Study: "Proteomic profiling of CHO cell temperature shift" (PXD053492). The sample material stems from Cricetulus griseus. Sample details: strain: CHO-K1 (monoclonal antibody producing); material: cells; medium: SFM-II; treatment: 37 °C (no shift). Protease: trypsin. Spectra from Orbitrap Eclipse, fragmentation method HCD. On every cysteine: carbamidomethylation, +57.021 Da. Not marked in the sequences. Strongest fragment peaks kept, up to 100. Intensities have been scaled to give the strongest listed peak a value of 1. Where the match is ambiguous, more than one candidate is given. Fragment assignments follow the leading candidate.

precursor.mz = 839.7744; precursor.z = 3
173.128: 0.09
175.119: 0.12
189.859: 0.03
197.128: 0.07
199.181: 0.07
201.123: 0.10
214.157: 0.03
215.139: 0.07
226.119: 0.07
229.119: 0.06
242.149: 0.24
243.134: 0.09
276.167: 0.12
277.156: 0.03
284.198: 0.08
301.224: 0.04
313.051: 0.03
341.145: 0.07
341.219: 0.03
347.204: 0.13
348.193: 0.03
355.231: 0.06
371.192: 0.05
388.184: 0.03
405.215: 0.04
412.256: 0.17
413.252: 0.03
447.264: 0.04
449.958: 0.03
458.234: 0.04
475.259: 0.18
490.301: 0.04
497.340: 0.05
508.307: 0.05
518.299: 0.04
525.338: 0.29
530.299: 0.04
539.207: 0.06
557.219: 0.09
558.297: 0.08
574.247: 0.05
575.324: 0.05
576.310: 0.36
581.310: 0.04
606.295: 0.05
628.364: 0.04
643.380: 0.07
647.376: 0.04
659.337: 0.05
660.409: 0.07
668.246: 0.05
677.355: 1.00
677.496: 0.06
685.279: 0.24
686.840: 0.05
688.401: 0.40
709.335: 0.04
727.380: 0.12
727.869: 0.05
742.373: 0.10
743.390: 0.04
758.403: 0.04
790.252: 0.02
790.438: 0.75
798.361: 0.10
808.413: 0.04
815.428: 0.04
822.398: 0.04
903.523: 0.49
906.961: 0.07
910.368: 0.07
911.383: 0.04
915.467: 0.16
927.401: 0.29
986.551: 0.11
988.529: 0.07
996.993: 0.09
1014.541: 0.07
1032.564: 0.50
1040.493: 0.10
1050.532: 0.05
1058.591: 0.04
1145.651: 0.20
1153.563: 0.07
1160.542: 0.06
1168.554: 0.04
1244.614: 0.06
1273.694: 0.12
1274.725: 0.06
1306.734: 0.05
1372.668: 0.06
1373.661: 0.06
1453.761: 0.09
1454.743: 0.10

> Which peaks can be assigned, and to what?
175.119 = y1 +R, 276.167 = y2 +T, 347.204 = y3 +A, 475.259 = y4 +Q, 576.310 = y5 +T, 677.355 = y6 +T, 790.438 = y7 +I, 903.523 = y8 +L, 1032.564 = y9 +E, 1145.651 = y10 +L, 1273.694 = y11 +Q, 915.467 = y16 2+, 996.993 = y17 2+ +Y, 284.198 = b3 +AVL, 412.256 = b4 +Q, 525.338 = b5 +L, 688.401 = b6 +Y, 1244.614 = b11, 1372.668 = b12 +Q, 458.234 = y4-NH3, 558.297 = y5-H2O, 659.337 = y6-H2O, 1014.541 = y9-H2O, 628.364 = y11-H2O 2+, 906.961 = y16-NH3 2+, 508.307 = b5-NH3, 497.340 = a5, 660.409 = a6, 197.128 = internal-IT-H2O, 215.139 = internal-IT, 242.149 = internal-LQ, 243.134 = internal-LE, 277.156 = internal-LY, 341.145 = internal-PEN, 341.219 = internal-VLQ, 355.231 = internal-LQL, 371.192 = internal-EQL, 405.215 = internal-QLY, 518.299 = internal-LQLY, 557.219 = internal-PENSE, 685.279 = internal-PENSEQ, 1373.661 = b12 isotope

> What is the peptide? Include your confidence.
1. AVLQLYPENSEQLELITTQATR (prob. 99%)

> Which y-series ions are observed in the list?
y1, y2, y3, y4, y5, y6, y7, y8, y9, y10, y11, y16 and y17.

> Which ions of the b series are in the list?
b3, b4, b5, b6, b11 and b12.

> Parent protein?
18S rRNA (guanine-N(7))-methyltransferase (I79_007244, G3HA07), residues 174 to 195 (other genes whose proteins hold it: 1).

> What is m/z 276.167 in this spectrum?
m/z 276.167 is labelled y2, which refers to the last 2 residues (TR), charge 1+.